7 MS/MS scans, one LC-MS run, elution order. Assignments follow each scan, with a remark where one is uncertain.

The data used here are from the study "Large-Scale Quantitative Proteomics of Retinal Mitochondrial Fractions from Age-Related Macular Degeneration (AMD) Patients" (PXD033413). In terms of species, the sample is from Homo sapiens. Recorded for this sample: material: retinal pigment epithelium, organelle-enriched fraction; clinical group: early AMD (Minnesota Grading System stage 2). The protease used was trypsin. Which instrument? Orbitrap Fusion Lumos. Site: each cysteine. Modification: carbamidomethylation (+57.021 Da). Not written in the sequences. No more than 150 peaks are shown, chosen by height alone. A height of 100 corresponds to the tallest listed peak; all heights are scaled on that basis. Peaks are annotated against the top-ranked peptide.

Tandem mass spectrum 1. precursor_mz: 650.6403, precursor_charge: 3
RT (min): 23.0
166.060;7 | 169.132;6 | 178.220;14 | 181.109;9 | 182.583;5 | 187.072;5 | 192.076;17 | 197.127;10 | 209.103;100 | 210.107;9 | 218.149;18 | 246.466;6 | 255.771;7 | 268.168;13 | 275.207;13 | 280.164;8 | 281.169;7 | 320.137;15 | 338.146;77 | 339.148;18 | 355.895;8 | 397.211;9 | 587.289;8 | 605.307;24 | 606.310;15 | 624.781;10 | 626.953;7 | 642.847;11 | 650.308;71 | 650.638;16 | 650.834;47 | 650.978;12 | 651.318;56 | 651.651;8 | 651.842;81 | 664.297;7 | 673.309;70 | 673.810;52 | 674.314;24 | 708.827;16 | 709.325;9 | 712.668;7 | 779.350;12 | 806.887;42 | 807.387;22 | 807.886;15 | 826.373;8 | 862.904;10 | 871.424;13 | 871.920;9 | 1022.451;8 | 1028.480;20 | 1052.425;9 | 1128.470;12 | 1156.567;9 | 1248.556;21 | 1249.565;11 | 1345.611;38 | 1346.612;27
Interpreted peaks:
internal-PV-CO	169.132
a2	181.109
internal-PV	197.127
b2	209.103
b2+i	210.107
y2	218.149
internal-PVA	268.168
b3-H2O	320.137
b3	338.146
b3+i	339.148
b6-H2O	587.289
b6	605.307
b6+i	606.310
y11²⁺	624.781
precursor³⁺	650.638
precursor³⁺+i	650.978
y12-H2O²⁺	664.297
y12²⁺	673.309
y12²⁺+i	673.810
y12²⁺+2i	674.314
y13²⁺	708.827
y13²⁺+i	709.325
y15²⁺	806.887
y15²⁺+i	807.387
y15²⁺+2i	807.886
y16-NH3²⁺	862.904
y11	1248.556
y11+i	1249.565
y12	1345.611
y12+i	1346.612
Rank 1: AHEPVAPPEDKESESEAK, 0.90
From protein: Phosphatidate cytidylyltransferase 2 (CDS2, O95674) | Species: Homo sapiens | Termini: one end was not made by the enzyme

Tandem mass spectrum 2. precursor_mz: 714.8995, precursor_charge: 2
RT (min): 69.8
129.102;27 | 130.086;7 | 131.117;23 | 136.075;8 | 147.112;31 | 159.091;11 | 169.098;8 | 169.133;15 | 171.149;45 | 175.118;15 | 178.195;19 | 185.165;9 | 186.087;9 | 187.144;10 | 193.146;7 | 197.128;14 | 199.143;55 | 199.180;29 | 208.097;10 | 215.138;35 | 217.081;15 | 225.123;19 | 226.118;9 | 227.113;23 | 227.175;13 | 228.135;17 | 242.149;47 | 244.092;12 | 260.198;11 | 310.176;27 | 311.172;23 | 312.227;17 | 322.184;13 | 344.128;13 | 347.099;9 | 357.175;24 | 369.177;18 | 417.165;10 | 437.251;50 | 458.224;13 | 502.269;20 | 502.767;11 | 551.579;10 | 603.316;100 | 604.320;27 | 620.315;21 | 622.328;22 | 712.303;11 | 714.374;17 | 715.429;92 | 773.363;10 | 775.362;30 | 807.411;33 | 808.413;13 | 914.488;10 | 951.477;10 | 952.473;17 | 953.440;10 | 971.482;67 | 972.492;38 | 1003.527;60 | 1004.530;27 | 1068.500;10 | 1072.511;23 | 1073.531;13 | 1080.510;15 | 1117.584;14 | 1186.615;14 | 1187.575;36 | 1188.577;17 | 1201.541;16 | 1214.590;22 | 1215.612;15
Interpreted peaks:
a2	171.149
b2	199.143
y2	227.113
internal-NPV	311.172
b3	312.227
y3-H2O	322.184
y4	437.251
y10²⁺	502.269
y10²⁺+i	502.767
y6	622.328
y8	807.411
y8+i	808.413
y10	1003.527
y10+i	1004.530
y11	1117.584
Rank 1: VVLNPVNAGQPLHA, 0.99
From protein: Inositol 1,4,5-trisphosphate-gated calcium channel ITPR1 (ITPR1, Q14643) | Species: Homo sapiens | Termini: one end was not made by the enzyme

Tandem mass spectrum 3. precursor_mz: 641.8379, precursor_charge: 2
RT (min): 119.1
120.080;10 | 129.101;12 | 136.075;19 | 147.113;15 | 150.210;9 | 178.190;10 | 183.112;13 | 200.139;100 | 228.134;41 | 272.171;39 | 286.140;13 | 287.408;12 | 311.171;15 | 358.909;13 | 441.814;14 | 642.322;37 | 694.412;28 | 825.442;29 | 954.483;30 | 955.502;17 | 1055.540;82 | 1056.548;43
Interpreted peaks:
y1-H2O	129.101
immonium Y	136.075
y1	147.113
a2	200.139
b2	228.134
b3-H2O	311.171
y6	694.412
y7	825.442
y8	954.483
y9	1055.540
y9+i	1056.548
Rank 1: NLTEMAYSLLK, 0.99
From protein: ELMO domain-containing protein 2 (ELMOD2, Q8IZ81) | Species: Homo sapiens | Termini: one end was not made by the enzyme

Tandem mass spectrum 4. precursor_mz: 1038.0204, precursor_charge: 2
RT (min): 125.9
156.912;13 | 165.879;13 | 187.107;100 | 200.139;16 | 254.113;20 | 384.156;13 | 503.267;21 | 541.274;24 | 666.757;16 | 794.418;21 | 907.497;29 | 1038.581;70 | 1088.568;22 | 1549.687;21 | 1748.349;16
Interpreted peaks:
y2	187.107
b2	200.139
b10	1088.568
b14	1549.687
Rank 1: AKPYEGSILEADCDILIPA, 0.60; other, 0.40

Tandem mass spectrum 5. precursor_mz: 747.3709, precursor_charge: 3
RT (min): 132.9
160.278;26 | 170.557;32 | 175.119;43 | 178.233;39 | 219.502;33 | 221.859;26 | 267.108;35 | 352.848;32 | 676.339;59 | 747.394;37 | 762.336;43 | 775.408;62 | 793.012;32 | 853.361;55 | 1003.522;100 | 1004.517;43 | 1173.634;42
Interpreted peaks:
y1	175.119
b2	267.108
y5	676.339
y6	775.408
b7	853.361
y8	1003.522
y8+i	1004.517
y10	1173.634
Rank 1: EHPVTECITGLDLVQEMIR, 0.90
From protein: Propionyl-CoA carboxylase alpha chain, mitochondrial (PCCA, P05165) | Species: Homo sapiens | Termini: one end was not made by the enzyme

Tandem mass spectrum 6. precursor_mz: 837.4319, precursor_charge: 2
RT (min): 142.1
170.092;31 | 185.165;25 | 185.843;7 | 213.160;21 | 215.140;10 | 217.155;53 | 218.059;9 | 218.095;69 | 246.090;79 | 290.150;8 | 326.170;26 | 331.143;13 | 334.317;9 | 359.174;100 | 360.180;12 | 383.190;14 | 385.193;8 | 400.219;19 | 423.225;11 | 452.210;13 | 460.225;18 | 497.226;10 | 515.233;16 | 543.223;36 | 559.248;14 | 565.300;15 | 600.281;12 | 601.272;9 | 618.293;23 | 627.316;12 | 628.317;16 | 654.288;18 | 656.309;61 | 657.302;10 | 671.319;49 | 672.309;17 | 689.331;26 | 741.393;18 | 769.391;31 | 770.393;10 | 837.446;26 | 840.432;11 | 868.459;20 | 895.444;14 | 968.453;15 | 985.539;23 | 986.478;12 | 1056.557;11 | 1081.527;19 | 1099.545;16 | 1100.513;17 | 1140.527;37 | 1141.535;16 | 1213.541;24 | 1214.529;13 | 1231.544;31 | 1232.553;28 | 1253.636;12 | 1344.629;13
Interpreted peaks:
internal-LV-CO	185.165
internal-LV	213.160
internal-IT	215.140
y2	217.155
internal-GC	218.059
a2	218.095
b2	246.090
internal-PLD	326.170
internal-GCI	331.143
b3	359.174
b3+i	360.180
internal-PLDG	383.190
b4	460.225
internal-PLDGC	543.223
b6-H2O	600.281
b6	618.293
internal-PLDGCI	656.309
b7-H2O	671.319
b7-NH3	672.309
b7	689.331
y9	985.539
b12-H2O	1213.541
b12	1231.544
b12+i	1232.553
b13	1344.629
Rank 1: NMITGTAPLDGCILVV, 0.99
From protein: Elongation factor Tu, mitochondrial (TUFM, P49411) | Species: Homo sapiens | Termini: one end was not made by the enzyme

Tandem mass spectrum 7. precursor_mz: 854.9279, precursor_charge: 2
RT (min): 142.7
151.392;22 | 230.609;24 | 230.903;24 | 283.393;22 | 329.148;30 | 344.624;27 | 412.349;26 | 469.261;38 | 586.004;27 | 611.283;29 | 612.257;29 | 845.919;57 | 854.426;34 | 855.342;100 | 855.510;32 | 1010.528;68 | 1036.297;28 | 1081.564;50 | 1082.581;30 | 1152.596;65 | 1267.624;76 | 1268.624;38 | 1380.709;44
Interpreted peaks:
b3	329.148
y3	469.261
precursor-H2O²⁺	845.919
y8	1010.528
y9	1081.564
y10	1152.596
y11	1267.624
y11+i	1268.624
y12	1380.709
Rank 1: QAEIDAAAELIDFFR, 0.90
From protein: Delta-1-pyrroline-5-carboxylate dehydrogenase, mitochondrial (ALDH4A1, P30038) | Species: Homo sapiens | Termini: one end was not made by the enzyme